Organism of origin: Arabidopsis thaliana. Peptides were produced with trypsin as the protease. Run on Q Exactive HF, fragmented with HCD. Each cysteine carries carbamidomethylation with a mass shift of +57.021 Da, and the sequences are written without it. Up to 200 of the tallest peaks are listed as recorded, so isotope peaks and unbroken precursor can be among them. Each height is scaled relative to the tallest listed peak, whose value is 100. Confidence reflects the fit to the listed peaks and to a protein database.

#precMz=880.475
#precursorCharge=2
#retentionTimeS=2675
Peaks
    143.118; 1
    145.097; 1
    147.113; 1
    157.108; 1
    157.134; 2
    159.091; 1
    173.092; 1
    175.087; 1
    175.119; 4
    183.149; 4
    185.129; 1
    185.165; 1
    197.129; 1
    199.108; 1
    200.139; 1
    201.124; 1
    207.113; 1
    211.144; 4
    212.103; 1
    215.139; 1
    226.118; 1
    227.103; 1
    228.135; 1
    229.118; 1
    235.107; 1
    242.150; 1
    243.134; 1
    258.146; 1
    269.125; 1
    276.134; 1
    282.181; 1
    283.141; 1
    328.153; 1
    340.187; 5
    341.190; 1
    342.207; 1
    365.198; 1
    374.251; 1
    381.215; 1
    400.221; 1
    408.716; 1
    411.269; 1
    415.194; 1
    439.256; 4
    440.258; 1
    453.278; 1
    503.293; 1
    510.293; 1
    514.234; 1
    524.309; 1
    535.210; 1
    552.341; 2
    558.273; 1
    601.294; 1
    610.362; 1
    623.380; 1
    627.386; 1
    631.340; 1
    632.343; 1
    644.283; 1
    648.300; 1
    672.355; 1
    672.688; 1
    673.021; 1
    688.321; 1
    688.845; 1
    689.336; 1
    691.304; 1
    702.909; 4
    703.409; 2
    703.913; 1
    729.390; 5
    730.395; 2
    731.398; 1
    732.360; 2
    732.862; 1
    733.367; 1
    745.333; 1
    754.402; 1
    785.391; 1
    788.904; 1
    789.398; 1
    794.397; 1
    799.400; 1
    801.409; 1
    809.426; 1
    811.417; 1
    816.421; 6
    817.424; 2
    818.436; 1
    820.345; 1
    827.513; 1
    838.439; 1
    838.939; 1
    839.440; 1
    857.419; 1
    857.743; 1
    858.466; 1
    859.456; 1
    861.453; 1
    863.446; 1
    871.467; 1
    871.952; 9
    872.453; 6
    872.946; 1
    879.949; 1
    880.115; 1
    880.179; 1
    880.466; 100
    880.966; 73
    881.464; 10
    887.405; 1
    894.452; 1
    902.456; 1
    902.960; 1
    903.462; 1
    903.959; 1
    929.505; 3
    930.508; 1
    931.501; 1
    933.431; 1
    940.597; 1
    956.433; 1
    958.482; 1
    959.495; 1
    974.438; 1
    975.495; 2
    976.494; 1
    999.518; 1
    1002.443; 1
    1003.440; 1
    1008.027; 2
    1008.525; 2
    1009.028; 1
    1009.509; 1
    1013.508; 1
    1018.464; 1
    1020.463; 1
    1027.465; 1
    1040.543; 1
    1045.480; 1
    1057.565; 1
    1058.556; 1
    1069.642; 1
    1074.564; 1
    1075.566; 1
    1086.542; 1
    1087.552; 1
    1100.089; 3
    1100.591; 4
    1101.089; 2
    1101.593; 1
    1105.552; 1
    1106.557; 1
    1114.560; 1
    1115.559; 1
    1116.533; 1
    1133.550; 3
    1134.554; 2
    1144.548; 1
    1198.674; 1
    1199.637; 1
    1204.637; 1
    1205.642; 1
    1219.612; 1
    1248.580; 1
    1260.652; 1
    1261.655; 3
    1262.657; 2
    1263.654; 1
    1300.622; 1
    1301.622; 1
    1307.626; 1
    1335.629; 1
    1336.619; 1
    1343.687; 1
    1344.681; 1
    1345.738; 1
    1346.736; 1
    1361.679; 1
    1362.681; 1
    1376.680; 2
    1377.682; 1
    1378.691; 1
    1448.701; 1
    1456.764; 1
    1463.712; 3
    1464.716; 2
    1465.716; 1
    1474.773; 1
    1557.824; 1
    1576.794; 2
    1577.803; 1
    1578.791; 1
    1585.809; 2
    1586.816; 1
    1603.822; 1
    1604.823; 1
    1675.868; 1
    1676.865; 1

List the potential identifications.
REEFEEISIPILER
Est. probability: 90%

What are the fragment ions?
y1-H2O at 157.108; y1 at 175.119; b2-NH3 at 269.125; y3-NH3 at 400.221; b3 at 415.194; b9-H2O++ at 558.273; y5-NH3 at 610.362; y5 at 627.386; b11++ at 672.355; b5 at 691.304; y12-NH3++ at 729.390; b6 at 820.345; precursor-H2O++ at 871.467; precursor-NH3++ at 871.952; precursor-NH3++ isotope at 872.453; precursor++ at 880.466; precursor++ isotope at 880.966; precursor++ 2nd isotope at 881.464; b7 at 933.431; y8 at 940.597; b8-H2O at 1002.443; b8-NH3 at 1003.440; b8 at 1020.463; y9 at 1069.642; a9 at 1105.552; a9 isotope at 1106.557; b9-NH3 at 1116.533; b9 at 1133.550; b9 isotope at 1134.554; y10 at 1198.674; b11 at 1343.687; b11 isotope at 1344.681; y11 at 1345.738; y11 isotope at 1346.736; b12 at 1456.764; y12 at 1474.773; a13 at 1557.824; b13 at 1585.809; b13 isotope at 1586.816; y13 at 1603.822; y13 isotope at 1604.823
Likely interfering peptide: ATPETWVNMVNEIQK, charge 2, m/z 880.44; its peaks: y1 at 147.113; b2 at 173.092; y5 at 631.340; y7 at 861.453; y8 at 975.495; y9 at 1074.564